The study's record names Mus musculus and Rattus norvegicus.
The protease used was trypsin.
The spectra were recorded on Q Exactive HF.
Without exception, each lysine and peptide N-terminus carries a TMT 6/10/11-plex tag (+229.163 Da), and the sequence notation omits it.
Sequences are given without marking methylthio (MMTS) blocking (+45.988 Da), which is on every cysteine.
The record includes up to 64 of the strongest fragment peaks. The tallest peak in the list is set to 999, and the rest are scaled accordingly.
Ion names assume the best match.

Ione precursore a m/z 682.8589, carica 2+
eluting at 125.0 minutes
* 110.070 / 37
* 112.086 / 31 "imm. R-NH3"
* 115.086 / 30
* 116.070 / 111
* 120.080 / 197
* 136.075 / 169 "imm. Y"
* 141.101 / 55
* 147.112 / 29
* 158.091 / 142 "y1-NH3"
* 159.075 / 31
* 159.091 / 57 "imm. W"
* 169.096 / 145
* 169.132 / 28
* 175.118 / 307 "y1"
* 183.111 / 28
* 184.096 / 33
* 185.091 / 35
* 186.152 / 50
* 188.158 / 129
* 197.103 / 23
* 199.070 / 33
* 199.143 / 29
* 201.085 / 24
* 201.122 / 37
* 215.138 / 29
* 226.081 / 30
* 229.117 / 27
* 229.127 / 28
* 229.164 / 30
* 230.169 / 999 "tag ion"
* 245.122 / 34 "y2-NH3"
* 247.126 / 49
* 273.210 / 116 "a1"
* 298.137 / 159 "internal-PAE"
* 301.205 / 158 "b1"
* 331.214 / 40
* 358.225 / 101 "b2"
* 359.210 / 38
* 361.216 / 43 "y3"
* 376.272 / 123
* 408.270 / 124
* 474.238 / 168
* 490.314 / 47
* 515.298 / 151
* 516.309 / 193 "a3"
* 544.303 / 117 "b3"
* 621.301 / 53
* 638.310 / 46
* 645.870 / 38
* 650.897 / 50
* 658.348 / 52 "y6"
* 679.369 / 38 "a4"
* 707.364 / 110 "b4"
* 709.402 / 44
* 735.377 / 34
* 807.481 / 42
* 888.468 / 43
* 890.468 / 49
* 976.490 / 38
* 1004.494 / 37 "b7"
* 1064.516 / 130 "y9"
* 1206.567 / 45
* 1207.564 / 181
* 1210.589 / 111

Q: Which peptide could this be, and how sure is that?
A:
#1 AGWYPAEVSR [99%]

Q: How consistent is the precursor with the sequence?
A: The error is -4.0 ppm, given a calculated m/z of 682.8616.

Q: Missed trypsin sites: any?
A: Missed sites: 0.

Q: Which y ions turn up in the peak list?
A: y1, y3, y6 and y9.

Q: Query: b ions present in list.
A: b1, b2, b3, b4 and b7.